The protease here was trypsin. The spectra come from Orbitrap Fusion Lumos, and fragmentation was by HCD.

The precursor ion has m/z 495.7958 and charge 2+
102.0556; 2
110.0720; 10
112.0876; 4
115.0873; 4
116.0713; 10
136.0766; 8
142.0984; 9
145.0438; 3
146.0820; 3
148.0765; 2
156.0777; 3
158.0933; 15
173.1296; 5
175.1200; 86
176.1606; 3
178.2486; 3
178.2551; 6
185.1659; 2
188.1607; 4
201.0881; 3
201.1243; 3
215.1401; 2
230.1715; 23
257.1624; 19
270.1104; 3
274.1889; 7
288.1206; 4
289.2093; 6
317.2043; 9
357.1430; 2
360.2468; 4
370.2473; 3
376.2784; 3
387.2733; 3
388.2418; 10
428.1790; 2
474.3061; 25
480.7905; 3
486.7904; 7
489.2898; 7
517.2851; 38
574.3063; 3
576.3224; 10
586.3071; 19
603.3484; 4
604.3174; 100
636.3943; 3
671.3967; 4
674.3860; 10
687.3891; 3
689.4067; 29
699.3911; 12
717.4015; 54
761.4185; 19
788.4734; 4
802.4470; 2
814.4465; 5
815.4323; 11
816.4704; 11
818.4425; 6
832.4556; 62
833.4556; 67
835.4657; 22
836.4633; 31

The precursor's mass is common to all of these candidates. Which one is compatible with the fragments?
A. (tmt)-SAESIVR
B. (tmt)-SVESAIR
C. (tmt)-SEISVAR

A, i.e. (tmt)-SAESIVR. Ion types: b and y; matched: 12 for A, 4 for B and 4 for C.

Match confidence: 0.99
Annotated peaks: 604.32 b4, 175.12 y1, 717.40 b5, 517.29 b3, 689.41 a5, 474.31 y4, 230.17 intact tag, 257.16 y2-NH3, 586.31 b4-H2O, 158.09 y1-NH3, 699.39 b5-H2O, 816.47 b6, 674.39 y6, 576.32 a4, 388.24 b2, 317.20 b1, 274.19 y2, 489.29 a3, 486.79 parent-H2O 2+, 289.21 a1, 173.13 internal-SI-CO, 112.09 immonium R-NH3, 288.12 internal-AES, 360.25 a2, 603.35 y5, 788.47 a6, 270.11 internal-AES-H2O, 387.27 y3, 201.09 internal-AE, 370.25 y3-NH3, 201.12 internal-SI, 102.06 immonium E